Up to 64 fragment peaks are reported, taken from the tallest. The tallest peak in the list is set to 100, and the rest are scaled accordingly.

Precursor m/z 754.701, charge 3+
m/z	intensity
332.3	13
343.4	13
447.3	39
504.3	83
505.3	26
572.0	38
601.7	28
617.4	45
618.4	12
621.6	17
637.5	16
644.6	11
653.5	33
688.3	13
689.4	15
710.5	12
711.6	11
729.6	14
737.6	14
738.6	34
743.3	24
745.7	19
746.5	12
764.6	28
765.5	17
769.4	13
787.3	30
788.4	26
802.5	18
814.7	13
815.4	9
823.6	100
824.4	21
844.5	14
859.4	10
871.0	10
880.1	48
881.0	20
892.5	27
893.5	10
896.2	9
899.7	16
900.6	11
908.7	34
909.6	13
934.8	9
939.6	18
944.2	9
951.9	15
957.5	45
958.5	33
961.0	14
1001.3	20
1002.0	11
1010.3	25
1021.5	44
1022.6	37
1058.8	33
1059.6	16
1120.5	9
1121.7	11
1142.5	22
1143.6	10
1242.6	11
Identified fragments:
mz,ion
332.3,y(3)
343.4,b(3)
447.3,y(4)
504.3,y(5)
505.3,y(5) M+1
572.0,b(11)++
617.4,y(6)
618.4,y(6) M+1
621.6,b(12)++
653.5,y(12)++
688.3,b(6)
738.6,y(14)++
764.6,y(7)
765.5,y(7) M+1
769.4,b(7)-H2O
787.3,b(7)
823.6,b(15)++
844.5,b(8)
871.0,b(16)-H2O++
880.1,b(16)++
892.5,y(8)
893.5,y(8) M+1
896.2,y(17)++
899.7,b(17)-H2O++
908.7,b(17)++
957.5,b(9)
958.5,b(9) M+1
961.0,y(18)++
1010.3,y(19)++
1021.5,y(9)
1058.8,b(20)++
1120.5,y(10)
1142.5,b(11)
1143.6,b(11) M+1
Assignment: NEVEDTVGINAVEQFIGDNAK [near certain, 99%]
Chemical formula: C96H152N26O37
Monoisotopic mass: 2261.0812 Da
Explained intensity: 67%
Bonds covered: 16 of 20
Measured neutral mass: 2261.081 Da
Residues the ladder does not order: N1-E2, D5-T6, N10-A11, N19-A20

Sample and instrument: Organisms in this study: Bathymodiolus thermophilus and Bathymodiolus azoricus. Sample conditions: material: gill tissue. Peptides were produced with trypsin as the protease. Fragment masses are of low resolution, good to about 0.5 m/z.